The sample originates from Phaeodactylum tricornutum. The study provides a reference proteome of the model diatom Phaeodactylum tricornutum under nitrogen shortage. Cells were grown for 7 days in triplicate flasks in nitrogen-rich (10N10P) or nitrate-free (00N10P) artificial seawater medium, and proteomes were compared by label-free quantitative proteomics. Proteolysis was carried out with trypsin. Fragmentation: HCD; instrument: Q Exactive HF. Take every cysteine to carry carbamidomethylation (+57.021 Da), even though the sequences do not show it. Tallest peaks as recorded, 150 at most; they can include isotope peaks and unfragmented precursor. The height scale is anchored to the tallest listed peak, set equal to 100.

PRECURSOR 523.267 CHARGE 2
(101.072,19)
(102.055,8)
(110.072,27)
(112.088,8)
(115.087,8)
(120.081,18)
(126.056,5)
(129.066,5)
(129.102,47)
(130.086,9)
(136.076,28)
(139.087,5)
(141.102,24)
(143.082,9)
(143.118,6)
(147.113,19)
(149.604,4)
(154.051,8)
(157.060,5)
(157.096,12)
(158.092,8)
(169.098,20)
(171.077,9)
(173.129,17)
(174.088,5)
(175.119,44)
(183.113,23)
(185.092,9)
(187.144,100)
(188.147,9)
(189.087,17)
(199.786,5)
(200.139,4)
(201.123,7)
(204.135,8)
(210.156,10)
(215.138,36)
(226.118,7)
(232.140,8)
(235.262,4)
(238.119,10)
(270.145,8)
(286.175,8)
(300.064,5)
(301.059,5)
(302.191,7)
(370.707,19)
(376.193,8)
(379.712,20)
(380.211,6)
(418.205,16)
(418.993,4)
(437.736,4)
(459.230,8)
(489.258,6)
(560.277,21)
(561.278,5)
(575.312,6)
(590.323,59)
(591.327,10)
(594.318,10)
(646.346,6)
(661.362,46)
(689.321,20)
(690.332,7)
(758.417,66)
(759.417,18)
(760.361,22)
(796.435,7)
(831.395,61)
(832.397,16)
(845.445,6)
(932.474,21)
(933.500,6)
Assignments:
102.055,E immonium
112.088,R-NH3 immonium
158.092,y1-NH3+
175.119,y1+
187.144,a2+
188.147,a2+ 13C
215.138,b2+
232.140,y2+
286.175,b3+
418.205,y4+
560.277,y6+
561.278,y6+ 13C
689.321,y7+
760.361,y8+
831.395,y9+
832.397,y9+ 13C
Ranked matches: {"TLAAEAAGEGR": "99%"}
PTMs: none | Formula: C42H72N14O17 | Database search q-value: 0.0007 | Organism: Phaeodactylum tricornutum | Neutral mass: 1044.519 Da | Residues whose order the peaks leave open: T1-L2, G8-E9